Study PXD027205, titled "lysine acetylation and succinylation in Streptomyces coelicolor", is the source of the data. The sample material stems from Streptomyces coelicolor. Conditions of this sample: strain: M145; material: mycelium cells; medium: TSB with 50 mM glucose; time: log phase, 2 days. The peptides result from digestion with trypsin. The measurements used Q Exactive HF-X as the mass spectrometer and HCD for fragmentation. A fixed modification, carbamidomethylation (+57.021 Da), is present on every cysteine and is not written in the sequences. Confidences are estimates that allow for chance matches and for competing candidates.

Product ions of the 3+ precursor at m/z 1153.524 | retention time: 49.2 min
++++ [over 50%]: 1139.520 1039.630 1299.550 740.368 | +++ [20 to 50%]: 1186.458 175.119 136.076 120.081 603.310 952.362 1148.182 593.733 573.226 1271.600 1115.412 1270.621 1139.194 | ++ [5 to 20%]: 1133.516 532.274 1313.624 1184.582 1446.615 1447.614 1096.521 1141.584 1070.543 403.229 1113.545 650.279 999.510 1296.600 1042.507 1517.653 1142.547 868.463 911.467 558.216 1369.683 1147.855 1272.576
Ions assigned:
120.081  immonium F
136.076  immonium Y
175.119  y1
403.229  y3
532.274  y4
558.216  b9 2+
573.226  b5
593.733  b10 2+
603.310  y5
650.279  b11 2+
740.368  y6
911.467  y7
952.362  b8
1042.507  y8
1096.521  y9-NH3
1113.545  y9
1147.855  prec-NH3 3+
1148.182  prec-NH3 3+ isotope
1184.582  y10
1186.458  b10
1296.600  y11-NH3
1299.550  b11
1313.624  y11
1446.615  b12
1447.614  b12 isotope
1517.653  b13
Suggested sequence: ERGDDESYYAIFANSGAEAVEAAMK[Carbamyl]HAELDR, 90%
Mods: carbamylation on K25; Elemental formula: C146H220N42O54S; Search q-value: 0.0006; Source protein: Diaminobutyrate-pyruvate aminotransferase (SCO6279, Q93S10); Taxon: Streptomyces coelicolor; Order not fixed by the main ion series: E1-D5, E6-Y8, N14-V20, L29-D30